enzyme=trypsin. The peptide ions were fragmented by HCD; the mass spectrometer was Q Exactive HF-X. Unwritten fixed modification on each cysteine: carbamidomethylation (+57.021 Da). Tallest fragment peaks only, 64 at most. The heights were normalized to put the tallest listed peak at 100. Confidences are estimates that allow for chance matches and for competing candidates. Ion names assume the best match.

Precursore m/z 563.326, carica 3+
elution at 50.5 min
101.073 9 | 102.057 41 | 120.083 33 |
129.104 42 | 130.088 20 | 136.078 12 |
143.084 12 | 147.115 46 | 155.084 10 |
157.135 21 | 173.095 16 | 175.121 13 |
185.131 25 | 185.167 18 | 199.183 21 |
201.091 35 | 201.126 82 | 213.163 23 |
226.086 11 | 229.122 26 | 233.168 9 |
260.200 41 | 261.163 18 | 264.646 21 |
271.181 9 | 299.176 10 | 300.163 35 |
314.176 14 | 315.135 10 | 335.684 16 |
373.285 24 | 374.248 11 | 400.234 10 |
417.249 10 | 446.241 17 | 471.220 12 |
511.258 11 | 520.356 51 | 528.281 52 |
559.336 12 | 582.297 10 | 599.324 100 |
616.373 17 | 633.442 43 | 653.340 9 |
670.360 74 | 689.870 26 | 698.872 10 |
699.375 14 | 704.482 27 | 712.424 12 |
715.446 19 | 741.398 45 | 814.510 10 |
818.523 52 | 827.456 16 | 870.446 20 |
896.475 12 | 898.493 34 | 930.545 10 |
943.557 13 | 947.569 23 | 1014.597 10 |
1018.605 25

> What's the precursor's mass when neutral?
The neutral mass is 1686.956 Da, from (m/z − 1.00728) × 3.

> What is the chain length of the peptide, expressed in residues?
It contains 16 residues.

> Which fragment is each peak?
ion	m/z
y1 +K	147.115
y2 +I	260.200
y3 +I	373.285
y4 +F	520.356
y5 +L	633.442
y6 +A	704.482
y7 +N	818.523
y8 +E	947.569
y9 +A	1018.605
b3 +KAA	271.181
b5 +EQ	528.281
b5^2	264.646
b6 +A	599.324
b6^2	300.163
b7 +A	670.360
b7^2	335.684
b8 +A	741.398
b9 +E	870.446
y1-H2O	129.104
y1-NH3	130.088
y8-NH3	930.545
b5-NH3	511.258
b6-NH3	582.297
b7-NH3	653.340
internal AA	143.084
internal AL-CO	157.135
internal AE-CO	173.095
internal AL	185.131
internal AE	201.091
internal LF-CO	233.168
internal LF	261.163
internal NAL	299.176
internal AEN	315.135
internal LFI	374.248
immonium Q	101.073
immonium E	102.057
immonium F	120.083

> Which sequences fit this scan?
1. KAAEQAAAENALFIIK (confident)

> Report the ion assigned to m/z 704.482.
Peak m/z 704.482 -> y6: the last 6 residues (ALFIIK), charge 1+.